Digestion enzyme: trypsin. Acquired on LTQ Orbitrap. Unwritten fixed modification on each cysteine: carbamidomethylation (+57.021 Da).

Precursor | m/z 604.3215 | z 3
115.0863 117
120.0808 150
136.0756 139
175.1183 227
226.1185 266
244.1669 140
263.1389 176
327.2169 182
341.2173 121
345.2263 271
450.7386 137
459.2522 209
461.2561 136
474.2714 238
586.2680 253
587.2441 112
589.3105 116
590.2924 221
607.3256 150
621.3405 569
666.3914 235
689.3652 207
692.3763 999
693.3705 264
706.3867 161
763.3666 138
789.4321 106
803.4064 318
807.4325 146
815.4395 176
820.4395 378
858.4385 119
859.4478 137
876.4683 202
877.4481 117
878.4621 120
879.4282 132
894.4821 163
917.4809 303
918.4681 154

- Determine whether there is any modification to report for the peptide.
  No modifications to list.

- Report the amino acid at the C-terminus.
  R, that is, arginine.

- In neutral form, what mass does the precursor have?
  (m/z − 1.00728) × 3 = 1809.943 Da.

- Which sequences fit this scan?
  QLVHEVTSPQAFEGLR
Conf.: 99%

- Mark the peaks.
  120.0808 = imm. F, 175.1183 = y1, 226.1185 = int. PQ, 327.2169 = y3-H2O, 341.2173 = b3, 345.2263 = y3, 450.7386 = y8-NH3++, 459.2522 = y8++, 461.2561 = b4-NH3, 474.2714 = y4, 589.3105 = b5-H2O, 590.2924 = b5-NH3, 607.3256 = b5, 621.3405 = y5, 689.3652 = b6-NH3, 692.3763 = y6, 706.3867 = b6, 789.4321 = b7-H2O, 803.4064 = y7-NH3, 807.4325 = b7, 820.4395 = y7, 876.4683 = b8-H2O, 877.4481 = b8-NH3, 894.4821 = b8, 917.4809 = y8

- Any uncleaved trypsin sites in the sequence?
  Zero missed sites.

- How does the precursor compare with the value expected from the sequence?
  The error is +2.9 ppm, given a calculated m/z of 604.3197.

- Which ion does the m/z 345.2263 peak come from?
  The ion y3 accounts for m/z 345.2263: the last 3 residues (GLR), charge 1+.